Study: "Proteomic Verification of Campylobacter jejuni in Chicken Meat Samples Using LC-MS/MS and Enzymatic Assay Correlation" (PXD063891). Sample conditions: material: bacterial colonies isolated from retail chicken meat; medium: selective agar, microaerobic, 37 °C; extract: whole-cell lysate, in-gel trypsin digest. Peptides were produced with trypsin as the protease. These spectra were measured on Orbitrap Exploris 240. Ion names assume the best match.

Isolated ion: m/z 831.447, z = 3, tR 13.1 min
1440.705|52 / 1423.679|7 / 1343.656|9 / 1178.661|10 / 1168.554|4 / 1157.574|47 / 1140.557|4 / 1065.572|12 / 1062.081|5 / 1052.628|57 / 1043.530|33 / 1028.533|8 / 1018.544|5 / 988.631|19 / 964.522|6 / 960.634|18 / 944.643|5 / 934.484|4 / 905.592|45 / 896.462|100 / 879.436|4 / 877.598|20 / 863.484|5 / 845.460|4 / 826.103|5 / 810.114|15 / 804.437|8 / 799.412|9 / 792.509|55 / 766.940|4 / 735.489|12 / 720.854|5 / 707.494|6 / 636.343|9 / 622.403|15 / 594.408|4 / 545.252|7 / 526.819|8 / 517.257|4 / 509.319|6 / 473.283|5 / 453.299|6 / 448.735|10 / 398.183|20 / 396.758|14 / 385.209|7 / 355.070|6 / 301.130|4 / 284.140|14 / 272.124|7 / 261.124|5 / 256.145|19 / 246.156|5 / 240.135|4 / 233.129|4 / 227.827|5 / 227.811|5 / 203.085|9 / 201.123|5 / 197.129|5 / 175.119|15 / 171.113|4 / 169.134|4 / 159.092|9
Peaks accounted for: 175.119 (y1 +R), 246.156 (y2 +A), 473.283 (y4 +QV), 636.343 (y5 +Y), 799.412 (y6 +Y), 896.462 (y7 +P), 448.735 (y7++), 1043.530 (y8 +F), 1157.574 (y9 +N), 1343.656 (y10 +W), 1440.705 (y11 +P), 720.854 (y11++), 509.319 (b5), 622.403 (b6 +L), 735.489 (b7 +L), 792.509 (b8 +G), 396.758 (b8++), 905.592 (b9 +I), 453.299 (b9++), 1052.628 (b10 +M[Oxidation]), 526.819 (b10++), 1140.557 (y9-NH3), 1423.679 (y11-NH3), 988.631 (b10-CH4SO), 594.408 (a6), 707.494 (a7), 877.598 (a9), 810.114 (precursor-CH4SO+++), 169.134 (internal PV-CO), 171.113 (internal LG), 197.129 (internal PV), 256.145 (internal PW-CO), 261.124 (internal IM[Oxidation]), 284.140 (internal PW), 301.130 (internal WN), 398.183 (internal PWN), 545.252 (internal PWNF), 159.092 (imm W)
Best hit: RPVGVLLGIM[Oxidation]PWNFPYYQVAR (70%) or RPVGVILGIM[Oxidation]PWNFPYYQVAR (30%)
Leucine and isoleucine cannot be told apart here.
Neutral mass: 2491.319 Da